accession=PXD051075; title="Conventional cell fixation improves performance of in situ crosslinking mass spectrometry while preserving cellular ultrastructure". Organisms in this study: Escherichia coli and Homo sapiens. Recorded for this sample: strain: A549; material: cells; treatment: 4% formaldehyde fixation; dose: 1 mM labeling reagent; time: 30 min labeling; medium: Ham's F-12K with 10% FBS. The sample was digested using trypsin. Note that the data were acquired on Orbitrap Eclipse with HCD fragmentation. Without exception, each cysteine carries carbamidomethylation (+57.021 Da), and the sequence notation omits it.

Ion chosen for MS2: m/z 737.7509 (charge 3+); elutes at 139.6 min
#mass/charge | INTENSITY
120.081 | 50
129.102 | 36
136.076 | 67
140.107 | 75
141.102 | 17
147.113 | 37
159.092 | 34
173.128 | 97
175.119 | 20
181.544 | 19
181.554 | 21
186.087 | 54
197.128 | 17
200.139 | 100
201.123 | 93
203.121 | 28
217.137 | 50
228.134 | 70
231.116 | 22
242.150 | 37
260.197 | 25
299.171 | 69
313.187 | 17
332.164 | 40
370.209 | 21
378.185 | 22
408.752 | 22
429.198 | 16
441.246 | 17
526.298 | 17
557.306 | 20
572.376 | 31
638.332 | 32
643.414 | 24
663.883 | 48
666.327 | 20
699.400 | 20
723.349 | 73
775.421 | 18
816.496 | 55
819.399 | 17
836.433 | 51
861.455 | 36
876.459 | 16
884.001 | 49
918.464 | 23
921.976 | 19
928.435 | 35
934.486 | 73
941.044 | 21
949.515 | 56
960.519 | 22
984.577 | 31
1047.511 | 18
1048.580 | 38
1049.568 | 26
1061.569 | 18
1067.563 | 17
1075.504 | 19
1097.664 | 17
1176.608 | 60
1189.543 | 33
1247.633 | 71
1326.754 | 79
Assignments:
147.113,y1
260.197,y2
1326.754,y11
663.883,y11++
699.400,y12++
884.001,y16++
201.123,b2
332.164,b3
129.102,y1-H2O
173.128,a2
228.134,int IGG
299.171,int GGK(prop)
313.187,int GK(prop)A
370.209,int GGK(prop)A
136.076,imm Y
Proposed peptides:
- TVMIGGK(prop)AAPGYHMAK(prop)LIIK (toss-up)